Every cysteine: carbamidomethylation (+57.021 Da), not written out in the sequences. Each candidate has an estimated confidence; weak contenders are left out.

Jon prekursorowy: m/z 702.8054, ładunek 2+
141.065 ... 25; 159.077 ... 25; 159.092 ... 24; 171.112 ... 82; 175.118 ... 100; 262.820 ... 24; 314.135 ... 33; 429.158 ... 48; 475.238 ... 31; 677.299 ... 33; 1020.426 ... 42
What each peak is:
159.08: a2
175.12: y1
314.14: internal DPT
475.24: y3
677.30: y5
1020.43: y8
Likeliest peptide: ADPTDDISDYHR (90%)
Mods: none
Formula: C58H85N17O24
Calculated mass: 1403.5953 Da
Precursor mass error: +0.6 ppm
Share of listed intensity explained: 56%
Bonds covered: 4 of 11
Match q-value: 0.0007
Observed mass: 1403.596 Da
Order taken from the database: A1-T4, D5-I7, S8-D9, Y10-H11

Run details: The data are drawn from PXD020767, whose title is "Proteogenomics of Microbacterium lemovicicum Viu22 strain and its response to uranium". Source organism: Microbacterium sp. LEw-1055. Protease for the digest: trypsin. The experiment used Q Exactive HF as its mass spectrometer.